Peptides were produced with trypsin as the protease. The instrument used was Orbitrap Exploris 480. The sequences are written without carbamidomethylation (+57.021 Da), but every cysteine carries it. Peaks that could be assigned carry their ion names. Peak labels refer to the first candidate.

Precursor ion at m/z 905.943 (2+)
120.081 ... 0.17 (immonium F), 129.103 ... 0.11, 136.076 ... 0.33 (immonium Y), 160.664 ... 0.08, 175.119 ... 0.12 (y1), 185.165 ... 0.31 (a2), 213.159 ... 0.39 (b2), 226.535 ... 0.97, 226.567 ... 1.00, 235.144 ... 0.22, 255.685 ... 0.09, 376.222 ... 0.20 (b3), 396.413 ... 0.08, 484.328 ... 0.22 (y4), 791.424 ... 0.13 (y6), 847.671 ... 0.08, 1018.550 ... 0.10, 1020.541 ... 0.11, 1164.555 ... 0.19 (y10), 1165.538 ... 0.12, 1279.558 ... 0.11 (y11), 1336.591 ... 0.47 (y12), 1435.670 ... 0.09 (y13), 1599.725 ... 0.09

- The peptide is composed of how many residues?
  The peptide is 16 residues long.

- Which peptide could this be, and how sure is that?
  VIYVGDGSNDFCPVLR 0.99

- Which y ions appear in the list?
  y1, y4, y6, y10, y11, y12 and y13.

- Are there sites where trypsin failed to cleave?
  No.

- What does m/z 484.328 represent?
  m/z 484.328: y4, the last 4 residues (PVLR), charge 1+.